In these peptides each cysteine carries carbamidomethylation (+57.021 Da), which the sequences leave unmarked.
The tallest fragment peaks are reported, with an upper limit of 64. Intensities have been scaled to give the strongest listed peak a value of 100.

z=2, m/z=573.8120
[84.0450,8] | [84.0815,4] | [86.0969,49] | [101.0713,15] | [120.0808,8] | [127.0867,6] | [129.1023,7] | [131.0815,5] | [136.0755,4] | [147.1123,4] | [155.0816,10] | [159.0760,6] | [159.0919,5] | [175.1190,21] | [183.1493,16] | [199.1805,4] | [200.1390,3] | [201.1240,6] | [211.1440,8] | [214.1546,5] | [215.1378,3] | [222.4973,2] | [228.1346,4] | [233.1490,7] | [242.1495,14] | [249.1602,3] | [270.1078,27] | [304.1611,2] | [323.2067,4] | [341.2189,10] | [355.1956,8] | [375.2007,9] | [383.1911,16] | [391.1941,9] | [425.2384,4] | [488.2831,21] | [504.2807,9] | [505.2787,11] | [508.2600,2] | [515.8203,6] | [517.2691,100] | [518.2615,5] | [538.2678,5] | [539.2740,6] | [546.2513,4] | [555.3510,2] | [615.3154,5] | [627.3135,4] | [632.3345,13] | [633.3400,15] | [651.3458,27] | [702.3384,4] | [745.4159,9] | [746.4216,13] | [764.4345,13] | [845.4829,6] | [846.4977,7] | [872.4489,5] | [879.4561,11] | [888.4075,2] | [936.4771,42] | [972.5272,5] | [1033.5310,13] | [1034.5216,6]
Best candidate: LPGDLYLAER (99%)
Chemical formula: C52H83N13O16
Calculated mass: 1145.6081 Da
Mass error: +1.2 ppm
Explained intensity: 64%
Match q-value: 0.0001
Species: Psylliodes chrysocephalus
Neutral mass: 1145.609 Da
Order taken from the database: none
Ions assigned: imm(E-H2O) at 84.05, imm(L/I) at 86.10, int(PG-CO) at 127.09, imm(Y) at 136.08, int(PG) at 155.08, y1 at 175.12, a2 at 183.15, b2 at 211.14, int(PGD) at 270.11, y2 at 304.16, a4 at 355.20, y3 at 375.20, b4 at 383.19, y4 at 488.28, y9-H2O++ at 508.26, y9++ at 517.27, y5-H2O at 633.34, y5 at 651.35, y6-H2O at 746.42, y6 at 764.43, y7 at 879.46, y8 at 936.48, y9 at 1033.53
Likely also present: EKADLSVQVIQLSER/3 at m/z 572.32, with y3 at 391.19, y4 at 504.28, y5 at 632.33, y6 at 745.42

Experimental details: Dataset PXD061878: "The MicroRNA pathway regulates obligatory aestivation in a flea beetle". The sample was obtained from Psylliodes chrysocephalus. Experimental condition: material: whole body, adult females (pool of 4). Proteolysis was carried out with trypsin. Instrument: Q Exactive, HCD.